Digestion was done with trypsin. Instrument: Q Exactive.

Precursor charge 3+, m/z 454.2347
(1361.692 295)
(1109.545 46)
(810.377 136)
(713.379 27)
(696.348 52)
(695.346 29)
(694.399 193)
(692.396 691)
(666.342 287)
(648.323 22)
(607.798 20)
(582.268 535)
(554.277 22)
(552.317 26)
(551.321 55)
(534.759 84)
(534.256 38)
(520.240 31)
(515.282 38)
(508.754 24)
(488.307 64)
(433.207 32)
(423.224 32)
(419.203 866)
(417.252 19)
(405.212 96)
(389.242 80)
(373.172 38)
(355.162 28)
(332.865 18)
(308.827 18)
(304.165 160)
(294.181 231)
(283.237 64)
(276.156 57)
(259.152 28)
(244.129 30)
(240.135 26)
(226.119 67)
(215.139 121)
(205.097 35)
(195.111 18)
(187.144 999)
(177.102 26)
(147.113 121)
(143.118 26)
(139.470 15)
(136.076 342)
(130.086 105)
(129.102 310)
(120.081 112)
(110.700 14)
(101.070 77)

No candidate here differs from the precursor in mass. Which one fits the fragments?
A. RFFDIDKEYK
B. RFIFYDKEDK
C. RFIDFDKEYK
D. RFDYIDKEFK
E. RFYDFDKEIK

D, RFDYIDKEFK.

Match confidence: 0.99
Fragment annotation:
imm. F: 120.081
y1-H2O: 129.102
y1-NH3: 130.086
imm. Y: 136.076
y1: 147.113
internal DK: 244.129
y2: 294.181
internal DKE-H2O: 355.162
internal DKE: 373.172
y3-H2O: 405.212
b3: 419.203
y3: 423.224
internal DKEF: 520.240
b8^2: 534.256
y4: 551.321
b4: 582.268
b9^2: 607.798
y5: 666.342
b5: 695.346
b6: 810.377